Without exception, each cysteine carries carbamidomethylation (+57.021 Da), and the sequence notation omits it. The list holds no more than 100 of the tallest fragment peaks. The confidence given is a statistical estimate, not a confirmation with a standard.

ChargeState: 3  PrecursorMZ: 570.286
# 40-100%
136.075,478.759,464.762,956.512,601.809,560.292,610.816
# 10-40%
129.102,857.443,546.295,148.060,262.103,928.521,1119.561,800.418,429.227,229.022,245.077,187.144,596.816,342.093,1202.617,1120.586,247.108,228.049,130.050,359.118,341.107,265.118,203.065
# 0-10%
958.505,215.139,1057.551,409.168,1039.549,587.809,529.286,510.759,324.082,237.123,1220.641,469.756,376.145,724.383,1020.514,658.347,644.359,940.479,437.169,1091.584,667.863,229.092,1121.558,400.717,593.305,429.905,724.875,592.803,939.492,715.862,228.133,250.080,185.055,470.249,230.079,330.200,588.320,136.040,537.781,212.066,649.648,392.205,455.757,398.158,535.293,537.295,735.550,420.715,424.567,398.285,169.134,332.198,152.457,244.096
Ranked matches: {"KLRTEGDGVYTLNNE": 0.99}
Chemical formula: C72H117N21O27
Theoretical neutral mass: 1707.8428 Da
Share of listed intensity explained: 63%
Bonds covered: 9 of 14
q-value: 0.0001
Taxon: Homo sapiens
Neutral mass: 1707.836 Da
Peaks accounted for: 130.05 [y1-H2O] | 136.08 [immonium Y] | 148.06 [y1] | 187.14 [internal TL-CO] | 215.14 [internal TL] | 228.13 [internal LN] | 229.09 [internal NN] | 237.12 [internal YT-CO] | 244.10 [y2-H2O] | 245.08 [y2-NH3] | 247.11 [internal YT-H2O] | 262.10 [y2] | 265.12 [internal YT] | 359.12 [y3-NH3] | 376.15 [y3] | 392.21 [b7-NH3²⁺] | 398.29 [b3] | 400.72 [b7²⁺] | 420.72 [b8-NH3²⁺] | 429.23 [b8²⁺] | 469.76 [b9-H2O²⁺] | 470.25 [b9-NH3²⁺] | 478.76 [b9²⁺] | 560.29 [b10²⁺] | 601.81 [b11-H2O²⁺] | 610.82 [b11²⁺] | 658.35 [b12-H2O²⁺] | 715.86 [b13-NH3²⁺] | 724.38 [b13²⁺] | 800.42 [b7] | 857.44 [b8] | 928.52 [a9] | 939.49 [b9-NH3] | 956.51 [b9] | 1091.58 [a10] | 1119.56 [b10] | 1202.62 [b11-H2O] | 1220.64 [b11]

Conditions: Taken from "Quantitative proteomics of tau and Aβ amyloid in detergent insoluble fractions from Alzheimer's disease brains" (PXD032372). The biological source of the sample is Homo sapiens. Recorded for this sample: material: frontal cortex; clinical group: Alzheimer's disease. Enzymatic digestion was performed using Lys-N. Instrument = Orbitrap Eclipse; fragmentation = HCD.